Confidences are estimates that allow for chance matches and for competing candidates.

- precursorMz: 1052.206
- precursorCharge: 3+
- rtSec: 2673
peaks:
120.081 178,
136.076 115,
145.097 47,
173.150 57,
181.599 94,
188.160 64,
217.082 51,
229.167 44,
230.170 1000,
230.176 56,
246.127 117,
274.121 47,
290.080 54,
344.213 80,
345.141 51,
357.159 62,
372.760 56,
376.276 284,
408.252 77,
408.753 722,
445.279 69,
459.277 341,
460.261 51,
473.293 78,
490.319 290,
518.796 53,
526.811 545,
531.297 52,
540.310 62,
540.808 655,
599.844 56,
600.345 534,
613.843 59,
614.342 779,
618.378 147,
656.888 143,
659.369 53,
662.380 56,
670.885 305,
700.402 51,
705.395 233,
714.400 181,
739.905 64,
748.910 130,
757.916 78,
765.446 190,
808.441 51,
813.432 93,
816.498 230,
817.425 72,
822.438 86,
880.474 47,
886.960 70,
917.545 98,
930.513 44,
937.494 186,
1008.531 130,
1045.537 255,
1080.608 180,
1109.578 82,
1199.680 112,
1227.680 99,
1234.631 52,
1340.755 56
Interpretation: (tmt)-NK(tmt)DTYFLSSEEC(cam)ITAGDFQNK(tmt)
Reliability: 0.99
Alternatives: none close
Mods: a TMT 6/10/11-plex tag on the N-terminus, a TMT 6/10/11-plex tag on K2, carbamidomethylation on C12 and a TMT 6/10/11-plex tag on K21
Elemental formula: C130[13C]12H219N30[15N]3O45S
Theoretical neutral mass: 3153.5897 Da
Cleavages seen: 18 of 20
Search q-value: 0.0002
From protein: Nuclear protein localization protein 4 homolog (Nploc4, Q9ES54)
Residues: 330-350
Residues whose order the peaks leave open: K2-D3, C12-I13
Matched peaks: 376.276 -> y1 +K(tmt) | 490.319 -> y2 +N | 618.378 -> y3 +Q | 765.446 -> y4 +F | 880.474 -> y5 +D | 937.494 -> y6 +G | 1008.531 -> y7 +A | 1109.578 -> y8 +T | 344.213 -> b1 +(tmt)-N | 816.498 -> b3 +K(tmt)D | 408.753 -> b3++ | 917.545 -> b4 +T | 459.277 -> b4++ | 1080.608 -> b5 +Y | 540.808 -> b5++ | 1227.680 -> b6 +F | 614.342 -> b6++ | 1340.755 -> b7 +L | 670.885 -> b7++ | 714.400 -> b8++ +S | 757.916 -> b9++ +S | 822.438 -> b10++ +E | 886.960 -> b11++ +E | 473.293 -> y2-NH3 | 705.395 -> b8-H2O++ | 748.910 -> b9-H2O++ | 813.432 -> b10-H2O++ | 1199.680 -> a6 | 217.082 -> DT internal | 246.127 -> C(cam)I-CO internal | 274.121 -> C(cam)I internal | 290.080 -> EC(cam) internal | 345.141 -> TAGD internal | 120.081 -> Imm-F | 136.076 -> Imm-Y | 230.170 -> tag ion

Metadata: In terms of species, the sample is from Rattus norvegicus. Recorded for this sample: material: whole brain. Enzyme: trypsin. Note that the data were acquired on Orbitrap Fusion with HCD fragmentation.